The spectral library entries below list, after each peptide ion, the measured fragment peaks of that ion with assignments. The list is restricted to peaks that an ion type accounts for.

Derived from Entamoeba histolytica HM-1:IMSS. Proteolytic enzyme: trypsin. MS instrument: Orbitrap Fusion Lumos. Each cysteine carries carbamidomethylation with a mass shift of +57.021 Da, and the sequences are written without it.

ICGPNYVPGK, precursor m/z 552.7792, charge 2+
* (129.102, 106) y1-H2O
* (130.086, 52) y1-NH3
* (133.043, 69) immonium C(cam)
* (136.076, 52) immonium Y
* (147.113, 141) y1
* (204.134, 164) y2
* (212.103, 48) internal-PN
* (218.059, 52) internal-CG
* (246.127, 102) a2
* (274.122, 154) b2
* (283.176, 54) y3-H2O
* (301.187, 1000) y3
* (375.166, 97) internal-PNY
* (387.711, 80) y7^2+
* (400.255, 94) y4
* (432.187, 96) internal-GPNY
* (474.235, 55) internal-PNYV
* (496.238, 43) y9^2+
* (774.414, 98) y7
* (831.434, 262) y8
* (991.464, 105) y9
Reliability: confident

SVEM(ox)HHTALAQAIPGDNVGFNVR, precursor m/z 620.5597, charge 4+
* (175.119, 121) y1
* (200.103, 90) internal-AQ
* (229.118, 174) internal-VE
* (270.109, 187) internal-PGD
* (384.152, 326) internal-PGDN
* (455.195, 157) b8^2+
* (483.221, 86) internal-PGDNV
* (511.740, 274) b9^2+
* (529.256, 89) y10-NH3^2+
* (535.299, 93) y4
* (537.770, 451) y10^2+
* (547.259, 439) b10^2+
* (592.320, 1000) y5
* (602.282, 70) b11-H2O^2+
* (611.288, 885) b11^2+
* (646.806, 716) b12^2+
* (691.389, 112) y6
* (805.431, 184) y7
* (920.457, 95) y8
* (977.479, 231) y9
* (1022.473, 101) b9
* (1057.505, 127) y10-NH3
* (1074.531, 783) y10
* (1093.509, 176) b10
* (1292.600, 76) b12
* (1405.686, 73) b13
Reliability: confident